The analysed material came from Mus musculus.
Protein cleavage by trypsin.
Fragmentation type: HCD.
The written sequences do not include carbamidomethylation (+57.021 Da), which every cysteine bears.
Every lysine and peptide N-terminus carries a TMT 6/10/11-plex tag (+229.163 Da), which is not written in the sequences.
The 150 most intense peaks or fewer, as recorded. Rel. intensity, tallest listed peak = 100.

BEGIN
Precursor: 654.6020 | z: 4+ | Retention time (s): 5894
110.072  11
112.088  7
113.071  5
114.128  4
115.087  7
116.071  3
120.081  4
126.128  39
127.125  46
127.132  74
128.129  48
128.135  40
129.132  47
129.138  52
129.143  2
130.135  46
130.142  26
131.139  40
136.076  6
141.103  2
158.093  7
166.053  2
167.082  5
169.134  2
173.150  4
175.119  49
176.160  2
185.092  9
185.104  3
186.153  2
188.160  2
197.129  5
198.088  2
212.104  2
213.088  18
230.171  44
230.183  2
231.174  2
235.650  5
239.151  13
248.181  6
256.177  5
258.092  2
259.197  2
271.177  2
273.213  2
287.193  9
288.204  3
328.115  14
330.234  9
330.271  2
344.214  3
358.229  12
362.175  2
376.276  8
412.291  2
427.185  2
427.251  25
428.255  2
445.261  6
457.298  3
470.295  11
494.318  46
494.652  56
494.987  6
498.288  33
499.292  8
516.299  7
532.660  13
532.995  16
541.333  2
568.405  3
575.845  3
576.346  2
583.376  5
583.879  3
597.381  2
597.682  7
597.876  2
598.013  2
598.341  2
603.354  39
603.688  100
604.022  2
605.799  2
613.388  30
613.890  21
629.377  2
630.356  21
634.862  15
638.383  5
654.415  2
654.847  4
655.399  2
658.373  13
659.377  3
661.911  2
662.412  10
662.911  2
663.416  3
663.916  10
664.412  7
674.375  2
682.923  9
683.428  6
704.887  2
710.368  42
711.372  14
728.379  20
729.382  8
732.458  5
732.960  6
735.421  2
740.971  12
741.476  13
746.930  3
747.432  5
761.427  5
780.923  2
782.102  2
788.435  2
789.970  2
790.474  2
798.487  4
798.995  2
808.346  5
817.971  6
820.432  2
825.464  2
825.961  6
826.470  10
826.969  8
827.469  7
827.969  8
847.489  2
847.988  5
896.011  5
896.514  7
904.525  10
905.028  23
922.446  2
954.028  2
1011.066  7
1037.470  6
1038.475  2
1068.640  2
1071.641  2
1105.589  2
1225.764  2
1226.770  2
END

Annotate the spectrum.
- 112.088: immonium R-NH3
- 126.128: tag reporter
- 127.125: tag reporter
- 127.132: tag reporter
- 128.129: tag reporter
- 128.135: tag reporter
- 129.132: tag reporter
- 129.138: tag reporter
- 129.143: tag reporter
- 130.135: tag reporter
- 130.142: tag reporter
- 131.139: tag reporter
- 158.093: y1-NH3+
- 175.119: y1+
- 230.171: cleaved tag
- 231.174: cleaved tag 13C
- 259.197: a1+
- 271.177: y2-NH3+
- 287.193: b1+
- 288.204: y2+
- 328.115: int. DPD
- 330.234: a2+
- 358.229: b2+
- 427.185: int. PDDV
- 427.251: b3-H3PO4+
- 428.255: b3-H3PO4+ 13C
- 494.318: y10+++
- 494.652: y10+++ 13C
- 494.987: y10+++ 13C2
- 498.288: b4-H3PO4+
- 499.292: b4-H3PO4+ 13C
- 532.660: y11+++
- 532.995: y11+++ 13C
- 568.405: int. PLK
- 603.354: y13+++
- 613.388: y8++
- 613.890: y8++ 13C
- 658.373: y5+
- 659.377: y5+ 13C
- 682.923: y9-NH3++
- 683.428: y9-NH3++ 13C
- 710.368: b6-H3PO4+
- 711.372: b6-H3PO4+ 13C
- 732.458: y10-NH3++
- 732.960: y10-NH3++ 13C
- 740.971: y10++
- 741.476: y10++ 13C
- 789.970: y11-NH3++
- 790.474: y11-NH3++ 13C
- 798.487: y11++
- 798.995: y11++ 13C
- 808.346: b6+
- 847.489: y12-NH3++
- 896.011: y13-NH3++
- 896.514: y13-NH3++ 13C
- 904.525: y13++
- 922.446: b8-H3PO4+
- 1037.470: b9-H3PO4+
- 1038.475: b9-H3PO4+ 13C
- 1225.764: y8+
- 1226.770: y8+ 13C

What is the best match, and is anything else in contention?
#1 GAS(ph)APDPDDVRPLKPCLLR (confidence 99%)